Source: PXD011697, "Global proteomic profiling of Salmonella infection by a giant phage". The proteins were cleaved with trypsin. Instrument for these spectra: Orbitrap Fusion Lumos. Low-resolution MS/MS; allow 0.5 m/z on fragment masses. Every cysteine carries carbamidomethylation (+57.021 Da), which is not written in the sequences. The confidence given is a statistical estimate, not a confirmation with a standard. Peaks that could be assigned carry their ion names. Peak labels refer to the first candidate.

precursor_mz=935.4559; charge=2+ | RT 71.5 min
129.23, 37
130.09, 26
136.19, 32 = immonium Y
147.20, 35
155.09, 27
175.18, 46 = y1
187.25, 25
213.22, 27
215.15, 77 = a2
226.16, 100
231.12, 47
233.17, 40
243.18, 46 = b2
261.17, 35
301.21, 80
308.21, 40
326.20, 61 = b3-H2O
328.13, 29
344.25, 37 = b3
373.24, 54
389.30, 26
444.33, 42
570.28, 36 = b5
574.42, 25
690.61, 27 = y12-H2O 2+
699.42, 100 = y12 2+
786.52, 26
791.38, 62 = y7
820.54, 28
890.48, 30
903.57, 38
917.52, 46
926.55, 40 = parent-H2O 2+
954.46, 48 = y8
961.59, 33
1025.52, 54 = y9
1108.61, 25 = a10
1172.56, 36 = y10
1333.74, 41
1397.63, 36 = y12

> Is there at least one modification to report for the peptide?
Yes: oxidation on M11.

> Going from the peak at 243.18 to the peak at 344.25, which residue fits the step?
The residue matching the gap of 101.07 is threonine (T), residue mass 101.05.

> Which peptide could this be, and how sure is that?
EITEPQFAYGM[+15.9949]EGLLR (99%)